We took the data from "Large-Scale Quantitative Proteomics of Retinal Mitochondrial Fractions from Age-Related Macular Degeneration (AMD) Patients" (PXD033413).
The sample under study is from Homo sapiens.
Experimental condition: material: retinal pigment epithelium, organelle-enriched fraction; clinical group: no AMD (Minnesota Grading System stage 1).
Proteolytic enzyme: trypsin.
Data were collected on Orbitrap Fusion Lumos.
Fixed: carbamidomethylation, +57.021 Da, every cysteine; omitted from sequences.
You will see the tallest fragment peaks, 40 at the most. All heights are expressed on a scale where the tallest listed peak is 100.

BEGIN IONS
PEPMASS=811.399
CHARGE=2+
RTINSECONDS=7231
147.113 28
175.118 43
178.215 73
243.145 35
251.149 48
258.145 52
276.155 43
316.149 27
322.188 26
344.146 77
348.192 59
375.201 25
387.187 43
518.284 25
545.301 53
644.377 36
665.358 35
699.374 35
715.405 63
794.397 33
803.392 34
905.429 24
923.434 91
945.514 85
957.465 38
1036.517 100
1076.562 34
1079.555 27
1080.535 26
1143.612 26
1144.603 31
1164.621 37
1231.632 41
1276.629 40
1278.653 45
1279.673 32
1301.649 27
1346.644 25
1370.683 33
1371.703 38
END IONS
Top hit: [+27.9949]-TDVNKIEEFLEEK
Conf.: likely
Could also be: T[+27.9949]DVNKIEEFLEEK [long shot]
Localization is not certain.
Source protein: Chloride intracellular channel protein 6 (CLIC6, Q96NY7)
Protein positions: 538-550
Neutral mass: 1620.783 Da
Identified fragments, taking the likeliest candidate:
ion	m/z
y1	147.113
internal NK	243.145
y2-H2O	258.145
y2	276.155
a3	316.149
b3	344.146
y3-H2O	387.187
y4	518.284
y5	665.358
b6	699.374
y6	794.397
y7-H2O	905.429
y7	923.434
b8	957.465
y8	1036.517
y9	1164.621
y10	1278.653
b11	1346.644